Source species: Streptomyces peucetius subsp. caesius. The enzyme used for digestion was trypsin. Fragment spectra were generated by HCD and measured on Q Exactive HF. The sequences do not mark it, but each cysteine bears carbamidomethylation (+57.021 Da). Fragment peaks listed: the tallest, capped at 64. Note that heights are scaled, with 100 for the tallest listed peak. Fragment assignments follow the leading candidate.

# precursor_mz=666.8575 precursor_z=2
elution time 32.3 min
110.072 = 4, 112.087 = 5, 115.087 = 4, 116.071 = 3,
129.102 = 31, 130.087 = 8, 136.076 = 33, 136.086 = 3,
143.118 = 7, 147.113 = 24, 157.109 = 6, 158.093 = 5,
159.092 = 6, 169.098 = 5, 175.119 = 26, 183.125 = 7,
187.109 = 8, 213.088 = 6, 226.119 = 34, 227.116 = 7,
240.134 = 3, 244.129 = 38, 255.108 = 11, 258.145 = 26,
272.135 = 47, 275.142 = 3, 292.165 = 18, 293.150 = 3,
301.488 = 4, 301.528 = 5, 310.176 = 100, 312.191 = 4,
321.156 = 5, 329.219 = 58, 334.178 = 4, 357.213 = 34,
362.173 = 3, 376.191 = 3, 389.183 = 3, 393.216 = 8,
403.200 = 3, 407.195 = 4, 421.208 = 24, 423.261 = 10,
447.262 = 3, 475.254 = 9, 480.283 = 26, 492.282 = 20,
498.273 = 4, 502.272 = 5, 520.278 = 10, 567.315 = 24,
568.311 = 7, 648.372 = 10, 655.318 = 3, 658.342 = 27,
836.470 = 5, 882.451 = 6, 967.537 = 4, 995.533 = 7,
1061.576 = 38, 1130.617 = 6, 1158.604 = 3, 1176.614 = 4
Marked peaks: 175.119 y1; 836.470 y7; 1061.576 y9; 1176.614 y10; 272.135 b2; 655.318 b6; 882.451 b8; 995.533 b9; 498.273 b9++; 1158.604 b10; 157.109 y1-H2O; 158.093 y1-NH3; 321.156 y2-NH3; 255.108 b2-NH3; 376.191 b7-NH3++; 967.537 a9; 658.342 p-NH3++; 112.087 imm(R-NH3); 136.076 imm(Y)
Call: RDPQASLNLYR
Estimated confidence: 0.99
Close rivals: none close
Modifications: none; Share of listed intensity explained: 28%; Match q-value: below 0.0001; Protein match: Glutamate--tRNA ligase (gltX, A0ABY6IC94); Location: 262-272; Species: Streptomyces peucetius; Measured neutral mass: 1331.700 Da; Order taken from the database: P3-Q4, A5-S6, L7-N8